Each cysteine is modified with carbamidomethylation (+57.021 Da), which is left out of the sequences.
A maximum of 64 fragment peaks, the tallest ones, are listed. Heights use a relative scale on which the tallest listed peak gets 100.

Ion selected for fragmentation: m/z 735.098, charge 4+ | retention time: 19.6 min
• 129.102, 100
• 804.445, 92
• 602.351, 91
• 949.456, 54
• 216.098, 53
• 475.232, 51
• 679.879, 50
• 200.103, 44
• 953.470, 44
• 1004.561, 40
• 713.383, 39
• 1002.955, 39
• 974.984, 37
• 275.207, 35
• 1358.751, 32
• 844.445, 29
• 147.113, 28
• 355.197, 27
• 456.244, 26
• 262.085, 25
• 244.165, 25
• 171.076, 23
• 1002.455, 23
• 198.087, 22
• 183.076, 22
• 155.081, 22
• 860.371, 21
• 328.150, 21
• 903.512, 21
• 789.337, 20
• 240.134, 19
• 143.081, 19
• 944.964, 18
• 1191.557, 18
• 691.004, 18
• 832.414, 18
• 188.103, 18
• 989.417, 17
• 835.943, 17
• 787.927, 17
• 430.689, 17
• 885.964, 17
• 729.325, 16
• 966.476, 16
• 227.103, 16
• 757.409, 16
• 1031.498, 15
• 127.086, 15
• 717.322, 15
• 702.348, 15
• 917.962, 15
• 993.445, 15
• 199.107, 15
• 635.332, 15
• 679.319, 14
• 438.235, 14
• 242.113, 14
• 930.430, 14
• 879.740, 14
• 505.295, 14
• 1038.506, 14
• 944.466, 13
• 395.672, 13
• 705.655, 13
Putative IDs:
* NTEKDSNAENM[Oxidation]NSQPEKTVTTPTEKK	high, 99%
Molecular formula: C118H197N35O50S
Share of listed intensity explained: 54%
Backbone bonds with an ion: 14 of 25
Protein match: Opioid growth factor receptor-like protein 1 (OGFRL1, Q5TC84)
Position in protein: 393-418
Organism: Homo sapiens
Residues the ladder does not order: N1-T2, E3-N7, N12-Q14, P15-K17, T23-E24
Fragment assignments:
y1-H2O	129.102
y7	804.445
y5	602.351
b2	216.098
y12++	679.879
y9	1004.561
y17++	974.984
y2	275.207
y12	1358.751
y15++	844.445
y1	147.113
int. PEK	355.197
int. PEKT	456.244
int. NM[Oxidation]	262.085
b2-H2O	198.087
b8	860.371
int. PTE	328.150
y8	903.512
b7	789.337
a2	188.103
b9	989.417
b8++	430.689
y16-CH4SO++	885.964
y17-NH3++	966.476
int. PE	227.103
y16++	917.962
int. TP	199.107
y4	505.295

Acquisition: The sample was taken from Homo sapiens. Digestion enzyme: trypsin. Fragmentation technique: HCD.